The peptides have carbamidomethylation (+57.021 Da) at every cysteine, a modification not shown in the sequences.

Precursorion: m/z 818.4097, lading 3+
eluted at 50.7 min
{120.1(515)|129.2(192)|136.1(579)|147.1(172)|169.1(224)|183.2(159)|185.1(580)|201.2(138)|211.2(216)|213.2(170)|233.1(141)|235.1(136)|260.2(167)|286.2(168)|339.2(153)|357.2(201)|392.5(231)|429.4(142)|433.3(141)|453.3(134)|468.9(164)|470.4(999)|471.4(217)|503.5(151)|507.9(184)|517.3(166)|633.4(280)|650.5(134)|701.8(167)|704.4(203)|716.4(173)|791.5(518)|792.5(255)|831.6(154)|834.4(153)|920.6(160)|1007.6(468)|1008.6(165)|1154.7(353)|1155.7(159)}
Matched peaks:
147.1	y1 +K
260.2	y2 +L
470.4	y4 +PI
633.4	y5 +Y
704.4	y6 +A
791.5	y7 +S
920.6	y8 +E
1007.6	y9 +S
1154.7	y10 +F
213.2	b2 +VI
716.4	b7
468.9	b9++ +YG
650.5	b12++ +SYL
129.2	y1-H2O
453.3	y4-NH3
185.1	a2
120.1	F immonium
136.1	Y immonium
471.4	y4 13C
792.5	y7 13C
1008.6	y9 13C
1155.7	y10 13C
Peptide call: VISDTAEYGSYLFSESAYPILK
Confidence: secure, 99%
Mods: none
Precursor mass error: +0.9 ppm
Matched intensity: 69%
From protein: Ketol-acid reductoisomerase (NADP(+)) (ilvC, P57655)
Residues: 411-432

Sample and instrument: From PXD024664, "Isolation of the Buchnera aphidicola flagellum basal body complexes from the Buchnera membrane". Source organism: Buchnera aphidicola str. APS (Acyrthosiphon pisum). Sample conditions: strain: APS (symbiont of Acyrthosiphon pisum); material: Buchnera cells isolated from pea aphids; host: Acyrthosiphon pisum line LSR1, 4th instar. Protease: trypsin. Instrument used: Orbitrap Fusion. Fragment tolerance: 0.5 m/z.